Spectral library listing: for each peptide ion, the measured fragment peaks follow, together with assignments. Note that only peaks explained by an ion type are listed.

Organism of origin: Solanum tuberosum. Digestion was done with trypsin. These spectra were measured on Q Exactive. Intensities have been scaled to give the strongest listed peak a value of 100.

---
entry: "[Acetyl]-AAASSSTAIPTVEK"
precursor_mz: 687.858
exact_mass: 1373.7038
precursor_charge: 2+
mzs: [147.110,230.113,256.130,276.154,315.166,325.151,343.162,375.224,412.183,499.216,555.312,573.325,757.449,858.494,945.526,1032.557,1119.580]
intensities: [25,8,59,12,6,20,20,11,18,6,9,100,10,8,8,7,6]
assignment: ["y1","int. AAS","b3","y2","a4","b4-18","b4","y3","b5-18","b6-18","y5-18","y5","y7","y8","y9","y10","y11"]
Probability: 99%

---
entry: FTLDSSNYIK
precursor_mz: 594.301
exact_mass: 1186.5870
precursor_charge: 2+
mzs: [120.082,129.101,136.077,147.113,221.129,229.119,231.114,249.124,278.113,330.166,344.194,365.146,404.142,452.177,537.305,711.365,808.376,826.394,939.479,1040.526]
intensities: [100,25,8,16,49,9,20,23,3,3,3,4,4,6,3,18,3,29,25,7]
assignment: ["immonium F","y1-18","immonium Y","y1","a2","int. LD","b2-18","b2","int. NY","int. TLD","b3-18","int. SNY","int. DSSN","int. SSNY","y4","y6","y7-18","y7","y8","y9"]
Probability: 99%

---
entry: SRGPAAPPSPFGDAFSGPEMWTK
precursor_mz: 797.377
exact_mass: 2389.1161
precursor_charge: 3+
mzs: [104.054,120.082,159.091,248.160,264.135,282.147,284.133,302.149,319.172,367.700,402.208,417.177,434.242,450.742,459.743,469.252,512.295,540.290,565.282,637.343,654.819,728.354,785.356,791.377,793.433,803.416,821.426,848.396,925.923,935.429,1082.501,1153.534,1325.581]
intensities: [7,34,12,16,7,15,6,7,17,6,5,20,18,5,6,12,31,100,12,6,13,5,6,13,18,17,40,22,9,28,15,6,6]
assignment: ["immonium M","immonium F","immonium W","y2","int. PPS-18","int. PPS","b3-17","int. PFG","b7^2","b8^2","b9-18^2","int. PFGD","y3","b10-18^2","b10^2","b5","a6","b6","y4","b7","b14^2","b15^2","y14^2","y6","a9","b9-18","b9","y7","y17^2","y8","y9","y10","y12"]
Probability: 99%

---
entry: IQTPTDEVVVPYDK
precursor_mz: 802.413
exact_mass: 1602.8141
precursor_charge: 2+
mzs: [129.101,130.084,147.113,199.108,212.104,214.155,225.124,230.115,242.149,262.141,314.135,343.193,415.180,425.204,443.174,504.246,522.257,542.243,621.320,631.317,641.313,672.838,720.393,819.462,948.501,1063.533,1082.585,1164.580,1261.629,1362.677]
intensities: [12,5,8,9,5,4,18,10,61,21,9,19,5,8,16,5,100,19,19,5,22,4,10,5,5,5,20,4,15,6]
assignment: ["y1-18","y1-17","y1","int. TP","int. QT-18","a2","b2-17","int. QT","b2","y2","int. PTD","b3","int. TPTD","y3","int. PTDE","y4-18","y4","int. PTDEV","y5","y11^2","int. PTDEVV","y12-18^2","y6","y7","y8","y9","b10","y10","y11","y12"]
Probability: 99%

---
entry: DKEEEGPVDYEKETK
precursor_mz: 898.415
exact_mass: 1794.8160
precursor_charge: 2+
mzs: [129.102,136.074,147.112,226.119,244.129,355.160,359.192,373.172,502.213,505.292,631.256,999.427,1108.556,1165.574]
intensities: [100,26,40,39,26,22,7,26,11,8,12,12,8,15]
assignment: ["y1-18","immonium Y","y1","b2-18","b2","b3-18","y3-18","b3","b4","y4","b5","b9","y9","y10"]
Probability: 99%